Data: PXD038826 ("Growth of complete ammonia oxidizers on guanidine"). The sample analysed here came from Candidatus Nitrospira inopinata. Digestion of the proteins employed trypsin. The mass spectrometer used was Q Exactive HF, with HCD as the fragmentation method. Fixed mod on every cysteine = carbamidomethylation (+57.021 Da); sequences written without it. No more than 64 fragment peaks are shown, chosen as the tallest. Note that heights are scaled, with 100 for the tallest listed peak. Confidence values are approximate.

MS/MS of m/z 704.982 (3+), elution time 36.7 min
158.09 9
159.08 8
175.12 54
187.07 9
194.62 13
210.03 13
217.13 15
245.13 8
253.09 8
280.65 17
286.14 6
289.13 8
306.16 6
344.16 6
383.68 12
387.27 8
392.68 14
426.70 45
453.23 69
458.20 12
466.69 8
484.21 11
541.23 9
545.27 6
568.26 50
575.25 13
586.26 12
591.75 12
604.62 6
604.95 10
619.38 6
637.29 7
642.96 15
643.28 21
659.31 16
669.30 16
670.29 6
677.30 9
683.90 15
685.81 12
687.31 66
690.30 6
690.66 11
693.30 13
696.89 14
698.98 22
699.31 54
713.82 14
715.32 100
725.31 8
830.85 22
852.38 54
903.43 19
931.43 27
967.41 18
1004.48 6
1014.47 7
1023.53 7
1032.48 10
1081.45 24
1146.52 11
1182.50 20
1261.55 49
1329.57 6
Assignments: y1 +R = 175.12; y2 +M = 306.16; y3 +F = 453.23; y4 +D = 568.26; y5 +F = 715.32; y6 +H = 852.38; y6^2 = 426.70; y7 +D = 967.41; y7^2 = 484.21; y8 +N = 1081.45; y8^2 = 541.23; y9 +T = 1182.50; y9^2 = 591.75; y10 +F = 1329.57; y11^2 +P = 713.82; y14^3 +RQT = 604.62; y15^3 +D = 642.96; b2 +GE = 187.07; b4 +DR = 458.20; b5 +Q = 586.26; b6 +T = 687.31; b6^2 = 344.16; b7^2 +P = 392.68; b8 +F = 931.43; b9 +T = 1032.48; b10 +N = 1146.52; b11 +D = 1261.55; b14^2 +HFD = 830.85; y1-NH3 = 158.09; y2-NH3 = 289.13; b6-H2O = 669.30; b6-NH3 = 670.29; b7-H2O^2 = 383.68; b9-H2O = 1014.47; a2 = 159.08; a6 = 659.31; a8 = 903.43; a9 = 1004.48; precursor-H2O^3 = 698.98; precursor-NH3^3 = 699.31; int PF-CO = 217.13; int PF = 245.13; int DH = 253.09; int PFTND = 575.25; y14^3+i = 604.95
Rank 1: GEDRQTPFTNDHFDFMR
Probability correct: 0.99
Modified residues: none
Calculated monoisotopic mass: 2111.9119 Da
Share of listed intensity explained: 83%
Organism: Candidatus Nitrospira
Order not fixed by the main ion series: G1-E2